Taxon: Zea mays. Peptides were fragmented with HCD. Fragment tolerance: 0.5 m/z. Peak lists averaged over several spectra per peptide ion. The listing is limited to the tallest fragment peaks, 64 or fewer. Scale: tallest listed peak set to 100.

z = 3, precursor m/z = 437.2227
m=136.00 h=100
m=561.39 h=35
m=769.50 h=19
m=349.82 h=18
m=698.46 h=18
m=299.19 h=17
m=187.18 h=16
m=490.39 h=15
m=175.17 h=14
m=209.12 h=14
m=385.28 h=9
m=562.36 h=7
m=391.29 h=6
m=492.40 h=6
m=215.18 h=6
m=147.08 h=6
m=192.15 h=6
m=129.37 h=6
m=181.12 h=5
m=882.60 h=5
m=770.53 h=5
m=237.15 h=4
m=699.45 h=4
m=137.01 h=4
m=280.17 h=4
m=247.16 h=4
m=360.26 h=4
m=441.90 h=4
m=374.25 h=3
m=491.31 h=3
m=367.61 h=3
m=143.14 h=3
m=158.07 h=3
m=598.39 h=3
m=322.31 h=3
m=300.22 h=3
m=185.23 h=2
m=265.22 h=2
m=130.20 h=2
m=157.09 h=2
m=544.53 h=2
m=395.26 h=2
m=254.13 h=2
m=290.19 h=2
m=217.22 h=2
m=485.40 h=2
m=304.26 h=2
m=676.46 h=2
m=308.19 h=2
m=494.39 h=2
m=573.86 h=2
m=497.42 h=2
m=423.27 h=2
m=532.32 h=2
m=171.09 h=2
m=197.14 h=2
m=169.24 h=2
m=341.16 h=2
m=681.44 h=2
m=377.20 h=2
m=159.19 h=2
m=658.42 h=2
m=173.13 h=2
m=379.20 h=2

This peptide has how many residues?
Length: 11 residues.

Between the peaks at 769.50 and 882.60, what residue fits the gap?
The interval measures 113.10 and matches leucine or isoleucine (L/I), residue mass 113.08.

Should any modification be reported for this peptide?
None.

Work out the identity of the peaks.
175.17 y1+ +R
391.29 y3+ +SE
490.39 y4+ +V
561.39 y5+ +A
698.46 y6+ +H
349.82 y6++
769.50 y7+ +A
385.28 y7++
882.60 y8+ +L
441.90 y8++
492.40 y9++ +T
374.25 y3-NH3+
299.19 a2+
136.00 immonium Y
491.31 y4+ iso1
562.36 y5+ iso1
699.45 y6+ iso1
770.53 y7+ iso1

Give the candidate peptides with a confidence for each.
YYTLAHAVSER
Confidence in the match: 99%

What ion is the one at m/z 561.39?
The peak at m/z 561.39 comes from y5+, that is, the last 5 residues (AVSER), charge 1+.